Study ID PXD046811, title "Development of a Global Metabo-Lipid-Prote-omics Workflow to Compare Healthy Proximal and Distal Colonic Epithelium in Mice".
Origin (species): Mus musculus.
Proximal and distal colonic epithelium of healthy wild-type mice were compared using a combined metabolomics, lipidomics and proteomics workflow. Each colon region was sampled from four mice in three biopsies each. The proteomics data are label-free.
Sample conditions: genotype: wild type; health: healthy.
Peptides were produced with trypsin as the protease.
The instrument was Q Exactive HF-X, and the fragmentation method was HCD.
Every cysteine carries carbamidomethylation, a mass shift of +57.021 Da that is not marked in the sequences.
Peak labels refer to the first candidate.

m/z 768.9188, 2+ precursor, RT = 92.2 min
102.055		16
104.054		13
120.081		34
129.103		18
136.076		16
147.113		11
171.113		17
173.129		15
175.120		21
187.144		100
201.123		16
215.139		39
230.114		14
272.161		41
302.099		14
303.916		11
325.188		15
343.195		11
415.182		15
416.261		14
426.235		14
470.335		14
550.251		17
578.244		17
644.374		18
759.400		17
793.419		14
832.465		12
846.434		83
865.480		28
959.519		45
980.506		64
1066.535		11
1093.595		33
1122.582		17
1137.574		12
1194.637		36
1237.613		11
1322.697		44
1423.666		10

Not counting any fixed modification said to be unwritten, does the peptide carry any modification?
No modification to report.

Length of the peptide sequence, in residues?
Residue count: 14.

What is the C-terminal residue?
Arginine, written R.

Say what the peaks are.
ion	m/z
Y immonium	136.076
internal LG	171.113
y1	175.120
a2	187.144
b2	215.139
internal GAT	230.114
b3	272.161
b4-H2O	325.188
b4	343.195
b5-H2O	426.235
y7	865.480
y8	980.506
y9	1093.595
y10	1194.637
y12	1322.697

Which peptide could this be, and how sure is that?
TLGATIDSYDVIIR
How sure: high

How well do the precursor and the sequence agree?
Calc. m/z 768.9170, error +2.3 ppm.

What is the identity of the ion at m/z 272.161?
The peak at m/z 272.161 comes from b3, that is, the first 3 residues (TLG), charge 1+.

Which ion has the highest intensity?
Ion: a2. m/z: 187.144. Corresponds to the first 2 residues (TL), charge 1+, minus CO.

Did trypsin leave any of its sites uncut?
No.